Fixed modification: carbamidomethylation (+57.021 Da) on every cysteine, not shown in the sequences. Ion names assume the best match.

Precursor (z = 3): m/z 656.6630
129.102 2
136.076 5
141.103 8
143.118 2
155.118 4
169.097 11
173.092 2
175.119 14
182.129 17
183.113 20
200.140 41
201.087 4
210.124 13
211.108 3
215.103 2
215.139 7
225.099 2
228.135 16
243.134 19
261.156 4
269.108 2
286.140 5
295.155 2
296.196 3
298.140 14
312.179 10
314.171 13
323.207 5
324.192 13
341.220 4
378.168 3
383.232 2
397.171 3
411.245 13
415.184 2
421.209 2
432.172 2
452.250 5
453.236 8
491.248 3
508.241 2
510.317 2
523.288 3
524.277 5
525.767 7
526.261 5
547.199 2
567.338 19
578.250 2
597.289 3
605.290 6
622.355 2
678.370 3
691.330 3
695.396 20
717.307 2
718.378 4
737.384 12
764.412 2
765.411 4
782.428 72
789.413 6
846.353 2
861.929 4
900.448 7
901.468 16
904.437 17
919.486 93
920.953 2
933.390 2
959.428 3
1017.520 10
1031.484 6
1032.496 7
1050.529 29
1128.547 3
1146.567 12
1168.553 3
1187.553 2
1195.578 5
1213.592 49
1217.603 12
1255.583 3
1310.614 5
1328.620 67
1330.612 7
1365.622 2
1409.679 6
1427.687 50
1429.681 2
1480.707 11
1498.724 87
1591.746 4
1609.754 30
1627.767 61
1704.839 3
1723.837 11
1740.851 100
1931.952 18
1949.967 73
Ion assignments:
m/z 175.119: y1+ +R
m/z 312.179: y2+ +H
m/z 411.245: y3+ +V
m/z 510.317: y4+ +V
m/z 567.338: y5+ +G
m/z 695.396: y6+ +Q
m/z 782.428: y7+ +S
m/z 919.486: y8+ +H
m/z 1050.529: y9+ +M
m/z 525.767: y9++
m/z 1213.592: y10+ +Y
m/z 1328.620: y11+ +D
m/z 1427.687: y12+ +V
m/z 1498.724: y13+ +A
m/z 1627.767: y14+ +E
m/z 1740.851: y15+ +L
m/z 228.135: b2+ +QV
m/z 341.220: b3+ +L
m/z 295.155: y2-NH3+
m/z 678.370: y6-NH3+
m/z 764.412: y7-H2O+
m/z 1195.578: y10-H2O+
m/z 1310.614: y11-H2O+
m/z 1409.679: y12-H2O+
m/z 1480.707: y13-H2O+
m/z 1609.754: y14-H2O+
m/z 1723.837: y15-NH3+
m/z 861.929: y15-H2O++
m/z 210.124: b2-H2O+
m/z 211.108: b2-NH3+
m/z 323.207: b3-H2O+
m/z 324.192: b3-NH3+
m/z 452.250: b4-H2O+
m/z 453.236: b4-NH3+
m/z 523.288: b5-H2O+
m/z 524.277: b5-NH3+
m/z 622.355: b6-H2O+
m/z 737.384: b7-H2O+
m/z 900.448: b8-H2O+
m/z 1031.484: b9-H2O+
m/z 1168.553: b10-H2O+
m/z 1255.583: b11-H2O+
m/z 200.140: a2+
m/z 173.092: int EA-CO
m/z 201.087: int EA
m/z 215.103: int VD
m/z 215.139: int LE-CO
m/z 225.099: int HS
m/z 243.134: int LE
m/z 269.108: int MH
m/z 286.140: int AVD
m/z 314.171: int LEA
m/z 378.168: int VDY
m/z 415.184: int EAVD
m/z 432.172: int YMH
m/z 547.199: int DYMH
m/z 136.076: imm Y
m/z 1032.496: b9-H2O+ isotope
ID: QVLEAVDYMHSQGVVHR
Confidence: 99%
Close rivals: n/a
Monoisotopic mass: 1966.9683 Da; Matched intensity: 76%; Backbone bonds with an ion: 15 of 16; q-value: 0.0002; Neutral mass: 1966.967 Da; Order not fixed by the main ion series: Q1-V2

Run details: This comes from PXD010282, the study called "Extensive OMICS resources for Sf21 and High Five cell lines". The study covers Spodoptera frugiperda and Trichoplusia ni. Sample details: strain: High Five; material: cells; extract: tryptic peptides, high pH reversed-phase prefractionated; method: MaxQuant Andromeda peak list, HCD FTMS. The peptides come from proteins digested with trypsin. The software merged each recognised isotope cluster into one peak at charge 1.